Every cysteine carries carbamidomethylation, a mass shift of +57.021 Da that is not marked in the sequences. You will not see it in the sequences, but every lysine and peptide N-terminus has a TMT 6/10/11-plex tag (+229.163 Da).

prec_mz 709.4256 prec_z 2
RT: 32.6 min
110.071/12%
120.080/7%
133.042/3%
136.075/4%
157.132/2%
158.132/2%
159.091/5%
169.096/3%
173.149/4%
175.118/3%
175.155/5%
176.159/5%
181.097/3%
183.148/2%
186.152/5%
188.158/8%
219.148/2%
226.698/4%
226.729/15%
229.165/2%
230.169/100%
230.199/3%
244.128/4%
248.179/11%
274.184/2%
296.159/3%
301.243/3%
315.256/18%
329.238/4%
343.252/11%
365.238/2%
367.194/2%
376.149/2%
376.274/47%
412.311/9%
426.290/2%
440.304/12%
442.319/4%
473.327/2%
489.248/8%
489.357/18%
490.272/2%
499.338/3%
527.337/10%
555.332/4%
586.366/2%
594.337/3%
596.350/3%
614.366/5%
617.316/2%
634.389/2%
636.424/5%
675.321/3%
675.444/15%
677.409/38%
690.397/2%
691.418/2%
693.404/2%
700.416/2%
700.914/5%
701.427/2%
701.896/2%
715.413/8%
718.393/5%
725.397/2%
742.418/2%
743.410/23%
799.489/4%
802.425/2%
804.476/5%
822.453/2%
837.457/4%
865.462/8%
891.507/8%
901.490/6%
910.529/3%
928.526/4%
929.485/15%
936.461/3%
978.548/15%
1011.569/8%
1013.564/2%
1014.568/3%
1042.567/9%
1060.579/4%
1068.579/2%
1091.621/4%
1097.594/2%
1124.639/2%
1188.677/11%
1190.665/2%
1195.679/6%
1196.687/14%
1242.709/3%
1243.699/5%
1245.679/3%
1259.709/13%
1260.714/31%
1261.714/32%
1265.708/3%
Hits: {"PLSSEWLK": 0.99}
Calculated mass: 1416.8382 Da
Bond coverage: 7 of 7
Annotated peaks: y1 +K at 376.274; y2 +L at 489.357; y4 +EW at 804.476; y5 +S at 891.507; y6 +S at 978.548; y7 +L at 1091.621; b2 +PL at 440.304; b3 +S at 527.337; b4 +S at 614.366; b5 +E at 743.410; b6 +W at 929.485; b7 +L at 1042.567; b4-18 at 596.350; b5-18 at 725.397; a2 at 412.311; a3 at 499.338; a4 at 586.366; a5 at 715.413; a6 at 901.490; a7 at 1014.568; prec-18^2 at 700.416; prec-17^2 at 700.914; imm(W) at 159.091; cleaved tag at 230.169; prec-17^2 13C at 701.427

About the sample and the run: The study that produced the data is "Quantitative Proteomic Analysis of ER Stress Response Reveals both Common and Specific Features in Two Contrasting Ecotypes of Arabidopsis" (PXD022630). The specimen is from Arabidopsis thaliana. The sample: material: whole seedlings. Protein cleavage by trypsin. The fragmentation method was HCD, and the measurements were made on Q Exactive.